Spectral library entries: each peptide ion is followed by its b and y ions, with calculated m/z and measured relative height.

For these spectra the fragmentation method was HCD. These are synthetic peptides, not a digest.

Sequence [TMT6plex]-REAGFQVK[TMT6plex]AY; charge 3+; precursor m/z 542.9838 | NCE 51
<pre>
386.271 = 1.000 <b1>
790.441 = 0.880 <b5>
643.372 = 0.600 <b4>
459.753 = 0.550 <b6++>
610.376 = 0.520 <y3>
918.500 = 0.520 <b6>
182.081 = 0.420 <y1>
193.639 = 0.360 <b1++>
322.190 = 0.310 <b4++>
258.161 = 0.300 <b2++>
586.351 = 0.270 <b3>
1017.568 = 0.260 <b7>
395.724 = 0.190 <b5++>
709.445 = 0.160 <y4>
515.314 = 0.130 <b2>
293.679 = 0.110 <b3++>
509.288 = 0.090 <b7++>
</pre>

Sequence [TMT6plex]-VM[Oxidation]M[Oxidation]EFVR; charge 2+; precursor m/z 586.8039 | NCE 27
<pre>
175.119 = 1.000 <y1>
329.239 = 0.400 <b1>
421.256 = 0.370 <y3>
752.352 = 0.200 <b4>
899.420 = 0.150 <b5>
998.489 = 0.150 <b6>
476.274 = 0.090 <b2>
844.369 = 0.060 <y6>
274.187 = 0.050 <y2>
550.298 = 0.040 <y4>
623.309 = 0.030 <b3>
</pre>

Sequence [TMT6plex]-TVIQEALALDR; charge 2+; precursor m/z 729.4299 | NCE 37
<pre>
175.119 = 1.000 <y1>
871.509 = 0.480 <b6>
430.286 = 0.450 <b2>
331.218 = 0.440 <b1>
800.472 = 0.350 <b5>
543.370 = 0.340 <b3>
1028.573 = 0.300 <y9>
658.388 = 0.280 <y6>
1127.642 = 0.260 <y10>
671.429 = 0.250 <b4>
915.489 = 0.230 <y8>
984.593 = 0.210 <b7>
1055.630 = 0.180 <b8>
1283.741 = 0.170 <b10>
787.431 = 0.130 <y7>
474.267 = 0.080 <y4>
587.351 = 0.070 <y5>
290.146 = 0.050 <y2>
403.230 = 0.050 <y3>
1168.714 = 0.040 <b9>
</pre>

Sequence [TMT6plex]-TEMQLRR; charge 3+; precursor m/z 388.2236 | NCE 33
<pre>
460.260 = 1.000 <b2>
175.119 = 0.880 <y1>
352.205 = 0.540 <y5++>
591.301 = 0.270 <b3>
331.218 = 0.250 <b1>
494.776 = 0.220 <b6++>
719.360 = 0.130 <b4>
416.727 = 0.110 <y6++>
286.685 = 0.060 <y4++>
</pre>